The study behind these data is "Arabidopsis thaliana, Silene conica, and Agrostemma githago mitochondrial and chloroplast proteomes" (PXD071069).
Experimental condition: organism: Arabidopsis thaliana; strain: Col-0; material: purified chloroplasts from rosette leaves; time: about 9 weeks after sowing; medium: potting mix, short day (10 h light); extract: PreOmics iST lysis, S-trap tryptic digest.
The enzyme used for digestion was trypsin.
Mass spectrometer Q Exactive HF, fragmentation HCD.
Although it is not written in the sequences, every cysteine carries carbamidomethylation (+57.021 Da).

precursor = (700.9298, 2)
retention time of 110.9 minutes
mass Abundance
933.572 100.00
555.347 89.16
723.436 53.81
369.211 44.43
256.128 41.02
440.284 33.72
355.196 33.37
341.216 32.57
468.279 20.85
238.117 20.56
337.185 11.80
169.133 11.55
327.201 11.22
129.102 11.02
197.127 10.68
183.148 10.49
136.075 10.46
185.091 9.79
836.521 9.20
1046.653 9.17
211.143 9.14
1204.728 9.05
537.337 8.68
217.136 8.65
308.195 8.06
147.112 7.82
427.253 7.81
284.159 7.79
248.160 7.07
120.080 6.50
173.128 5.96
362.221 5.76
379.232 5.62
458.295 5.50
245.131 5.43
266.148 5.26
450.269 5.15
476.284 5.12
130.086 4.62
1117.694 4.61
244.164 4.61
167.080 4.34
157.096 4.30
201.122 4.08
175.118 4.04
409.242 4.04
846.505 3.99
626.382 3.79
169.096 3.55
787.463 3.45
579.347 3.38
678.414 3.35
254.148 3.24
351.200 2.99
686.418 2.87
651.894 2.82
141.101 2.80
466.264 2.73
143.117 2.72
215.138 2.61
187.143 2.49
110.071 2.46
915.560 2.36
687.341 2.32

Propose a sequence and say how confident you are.
VPSALPLPAPPLTK
Assignment confidence: confident

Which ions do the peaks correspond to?
y1-H2O	129.102
y1-NH3	130.086
PA-CO internal	141.101
y1	147.112
PS-CO internal	157.096
PS-H2O internal	167.080
PA internal	169.096
a2	169.133
LP-CO internal	183.148
PS internal	185.091
LT-CO internal	187.143
b2	197.127
LP internal	211.143
LT internal	215.138
PSA-H2O internal	238.117
y2	248.160
PSA internal	256.128
b3-H2O	266.148
b3	284.159
PLP internal	308.195
a4	327.201
b4-H2O	337.185
b4	355.196
y7++	362.221
PSAL internal	369.211
PLPA internal	379.232
PPLT internal	409.242
y4-H2O	440.284
b5-H2O	450.269
y4	458.295
PSALP internal	466.264
b5	468.279
PLPAP internal	476.284
y5-H2O	537.337
y5	555.347
PSALPL internal	579.347
y6	626.382
b7	678.414
y7	723.436
y8	836.521
b9	846.505
y9-H2O	915.560
y9	933.572
y10	1046.653
y11	1117.694
y12	1204.728

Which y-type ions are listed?
y1, y2, y4, y5, y6, y7, y8, y9, y10, y11 and y12.

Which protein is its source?
Omega-amidase, chloroplastic (NLP3, Q8RUF8, Arabidopsis thaliana), residues 74 to 87 (not unique: other genes encoding it, 4).

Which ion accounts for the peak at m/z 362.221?
The identity of the m/z 362.221 peak is y7++: the last 7 residues (PAPPLTK), charge 2+.